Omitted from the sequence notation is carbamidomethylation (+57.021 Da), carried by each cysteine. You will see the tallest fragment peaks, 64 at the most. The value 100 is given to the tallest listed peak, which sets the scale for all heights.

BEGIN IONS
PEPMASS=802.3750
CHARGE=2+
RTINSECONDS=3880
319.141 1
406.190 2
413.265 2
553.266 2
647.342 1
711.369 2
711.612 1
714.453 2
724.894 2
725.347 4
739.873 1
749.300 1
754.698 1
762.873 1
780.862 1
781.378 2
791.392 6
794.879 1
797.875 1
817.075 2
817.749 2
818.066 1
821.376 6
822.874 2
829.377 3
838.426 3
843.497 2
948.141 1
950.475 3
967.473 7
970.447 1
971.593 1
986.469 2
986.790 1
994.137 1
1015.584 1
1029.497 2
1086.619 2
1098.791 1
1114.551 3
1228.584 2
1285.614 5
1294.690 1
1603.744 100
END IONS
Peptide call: GNFGNFEITAFGSDK
P(correct): 0.99
Formula: C72H102N18O24
Mass error: +2.5 ppm
From protein: Lipid/polyisoprenoid-binding YceI-like domain-containing protein (CPM_1790, A0A1N5WIB6)
Protein positions: 32-46
Assignments: {"y4": 406.190, "y5": 553.266, "y7": 725.347, "y8": 838.426, "y9": 967.473, "y10": 1114.551, "y11": 1228.584, "y12": 1285.614, "b3": 319.141, "b7-NH3": 749.300, "parent": 1603.744}

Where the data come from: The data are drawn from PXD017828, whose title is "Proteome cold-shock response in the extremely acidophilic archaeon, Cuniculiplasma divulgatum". Species of origin: Cuniculiplasma divulgatum. Digest: trypsin.